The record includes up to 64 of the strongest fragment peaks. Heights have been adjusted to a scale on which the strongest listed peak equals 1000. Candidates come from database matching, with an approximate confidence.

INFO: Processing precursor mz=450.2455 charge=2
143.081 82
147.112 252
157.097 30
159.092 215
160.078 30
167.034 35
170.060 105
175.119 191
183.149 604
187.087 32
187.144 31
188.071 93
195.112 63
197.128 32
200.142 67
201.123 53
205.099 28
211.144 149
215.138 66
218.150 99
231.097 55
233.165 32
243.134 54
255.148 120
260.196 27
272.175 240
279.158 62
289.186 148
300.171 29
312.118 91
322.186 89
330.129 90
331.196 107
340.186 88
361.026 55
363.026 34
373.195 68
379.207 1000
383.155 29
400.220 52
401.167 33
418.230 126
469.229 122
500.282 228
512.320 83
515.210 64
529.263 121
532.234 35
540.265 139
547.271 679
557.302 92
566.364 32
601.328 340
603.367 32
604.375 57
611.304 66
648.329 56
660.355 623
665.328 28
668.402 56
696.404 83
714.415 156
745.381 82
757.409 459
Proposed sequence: (+43.01)-VPIEEAAK (fairly confident, 90%)
Mods: carbamylation on the N-terminus
Calculated monoisotopic mass: 898.4760 Da
Precursor mass error: +0.5 ppm
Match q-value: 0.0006
Observed mass: 898.476 Da
Order not shown by the fragments: none
Assignments:
mz,ion
143.081,b1
147.112,y1
183.149,int(PI-CO)
201.123,y2-NH3
211.144,int(PI)
215.138,int(IE-CO)
218.150,y2
243.134,int(IE)
289.186,y3
312.118,int(EEA-H2O)
330.129,int(EEA)
340.186,int(PIE)
379.207,y7 2+
400.220,y4-H2O
401.167,int(EEAA)
418.230,y4
469.229,int(PIEE)
529.263,y5-H2O
540.265,int(PIEEA)
547.271,y5
611.304,b5
660.355,y6
757.409,y7

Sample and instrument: Sample organism: Rattus norvegicus. Sample conditions: material: beta cell line (insulinoma cells); extract: anti-FLAG co-immunoprecipitate, on-bead tryptic digest. Proteins were cut into peptides with trypsin. Measured on Q Exactive (HCD).